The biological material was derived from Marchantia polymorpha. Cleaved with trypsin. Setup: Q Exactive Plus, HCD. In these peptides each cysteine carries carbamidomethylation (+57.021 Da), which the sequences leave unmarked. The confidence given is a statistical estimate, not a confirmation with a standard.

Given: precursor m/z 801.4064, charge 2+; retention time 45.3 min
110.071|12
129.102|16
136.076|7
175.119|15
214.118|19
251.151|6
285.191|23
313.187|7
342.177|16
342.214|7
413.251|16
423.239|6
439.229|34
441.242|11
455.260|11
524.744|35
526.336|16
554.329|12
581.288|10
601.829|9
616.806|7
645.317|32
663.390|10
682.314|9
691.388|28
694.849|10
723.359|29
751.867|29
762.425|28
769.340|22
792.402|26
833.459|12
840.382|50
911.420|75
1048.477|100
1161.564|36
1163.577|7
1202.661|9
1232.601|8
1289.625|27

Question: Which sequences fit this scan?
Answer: VGGVGALHAASQDTYR (0.99)

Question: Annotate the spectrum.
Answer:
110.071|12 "Imm-H"
129.102|16 "a2"
136.076|7 "Imm-Y"
175.119|15 "y1"
214.118|19 "b3"
251.151|6 "internal LH"
285.191|23 "a4"
313.187|7 "b4"
342.177|16 "?"
342.214|7 "?"
413.251|16 "a6"
423.239|6 "b6-H2O"
439.229|34 "y3"
441.242|11 "b6"
455.260|11 "?"
524.744|35 "y9++"
526.336|16 "a7"
554.329|12 "b7"
581.288|10 "y10++"
601.829|9 "?"
616.806|7 "y11++"
645.317|32 "y12++"
663.390|10 "a8"
682.314|9 "y5"
691.388|28 "b8"
694.849|10 "y13++"
723.359|29 "y14++"
751.867|29 "y15++"
762.425|28 "b9"
769.340|22 "y6"
792.402|26 "parent-H2O++"
833.459|12 "b10"
840.382|50 "y7"
911.420|75 "y8"
1048.477|100 "y9"
1161.564|36 "y10"
1163.577|7 "b13"
1202.661|9 "?"
1232.601|8 "y11"
1289.625|27 "y12"

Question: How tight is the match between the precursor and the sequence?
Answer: m/z (calc) = 801.4052; error = +1.5 ppm.

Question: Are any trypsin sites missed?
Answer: It has none.

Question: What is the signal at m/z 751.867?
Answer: Ion: y15++. m/z: 751.867. Corresponds to the last 15 residues (GGVGALHAASQDTYR), charge 2+.

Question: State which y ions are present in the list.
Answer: y1, y3, y5, y6, y7, y8, y9, y10, y11, y12, y13, y14 and y15.